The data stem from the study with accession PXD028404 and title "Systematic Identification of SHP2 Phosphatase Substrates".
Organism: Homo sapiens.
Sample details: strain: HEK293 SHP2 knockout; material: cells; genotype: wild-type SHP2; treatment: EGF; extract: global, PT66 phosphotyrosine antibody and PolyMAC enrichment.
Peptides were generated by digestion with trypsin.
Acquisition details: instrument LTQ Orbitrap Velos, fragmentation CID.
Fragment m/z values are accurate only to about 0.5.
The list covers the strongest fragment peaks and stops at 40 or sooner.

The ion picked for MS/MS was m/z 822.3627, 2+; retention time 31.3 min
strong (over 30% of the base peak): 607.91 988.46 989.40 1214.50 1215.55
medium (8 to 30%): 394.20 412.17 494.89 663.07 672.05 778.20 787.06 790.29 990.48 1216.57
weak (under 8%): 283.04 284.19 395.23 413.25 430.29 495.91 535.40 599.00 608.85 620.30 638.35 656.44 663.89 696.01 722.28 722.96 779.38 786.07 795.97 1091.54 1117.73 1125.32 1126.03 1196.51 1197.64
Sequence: EATQPEPIY[Phospho]AESTK (99%)
Elemental formula: C68H107N16O29P
Calculated monoisotopic mass: 1642.7127 Da
Error: -1.2 ppm
Backbone bonds with an ion: 6 of 13
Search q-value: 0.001
Source protein: Inactive tyrosine-protein kinase PRAG1 (PRAG1, Q86YV5)
Position in protein: 405-418
Organism: Homo sapiens
Neutral mass: 1642.711 Da
Peak labels: 535.40: y5 | 778.20: y6 | 988.46: y8 | 494.89: y8++ | 1214.50: y10 | 607.91: y10++ | 672.05: y11++ | 722.28: y12++ | 430.29: b4 | 656.44: b6 | 1196.51: y10-H2O | 1197.64: y10-NH3 | 663.07: y11-H2O++ | 412.17: b4-H2O | 638.35: b6-H2O | 1091.54: b9-H2O | 779.38: y6 isotope | 989.40: y8 isotope | 1215.55: y10 isotope